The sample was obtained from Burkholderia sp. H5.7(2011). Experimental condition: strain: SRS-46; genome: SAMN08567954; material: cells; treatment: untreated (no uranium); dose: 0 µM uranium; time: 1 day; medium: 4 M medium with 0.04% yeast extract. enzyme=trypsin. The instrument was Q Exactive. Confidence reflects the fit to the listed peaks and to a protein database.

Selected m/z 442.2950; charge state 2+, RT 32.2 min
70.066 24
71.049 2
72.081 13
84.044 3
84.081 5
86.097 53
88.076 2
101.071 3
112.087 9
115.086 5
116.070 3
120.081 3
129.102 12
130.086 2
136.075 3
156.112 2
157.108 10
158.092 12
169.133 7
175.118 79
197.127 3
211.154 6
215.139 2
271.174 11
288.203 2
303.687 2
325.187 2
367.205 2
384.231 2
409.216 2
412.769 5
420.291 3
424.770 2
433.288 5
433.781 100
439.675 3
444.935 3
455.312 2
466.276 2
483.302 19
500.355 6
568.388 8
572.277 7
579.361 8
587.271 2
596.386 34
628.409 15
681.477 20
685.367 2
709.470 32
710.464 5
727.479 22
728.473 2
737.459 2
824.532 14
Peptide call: RVQVLLR
Match probability: 99%
Mods: none | Elemental formula: C39H74N14O9 | Calculated monoisotopic mass: 882.5763 Da | Explained intensity: 77% | Bonds covered: 6 of 6 | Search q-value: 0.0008 | Neutral mass: 882.575 Da | Order not shown by the fragments: none
Fragment matches:
| m/z | ion |
|---|---|
| 175.12 | y1 |
| 288.20 | y2 |
| 500.36 | y4 |
| 628.41 | y5 |
| 727.48 | y6 |
| 384.23 | b3 |
| 483.30 | b4 |
| 596.39 | b5 |
| 709.47 | b6 |
| 157.11 | y1-H2O |
| 158.09 | y1-NH3 |
| 271.17 | y2-NH3 |
| 367.21 | b3-NH3 |
| 466.28 | b4-NH3 |
| 579.36 | b5-NH3 |
| 568.39 | a5 |
| 681.48 | a6 |
| 433.29 | prec-H2O^2 |
| 433.78 | prec-NH3^2 |
| 72.08 | imm V |
| 84.04 | imm Q-NH3 |
| 86.10 | imm L/I |
| 101.07 | imm Q |
| 112.09 | imm R-NH3 |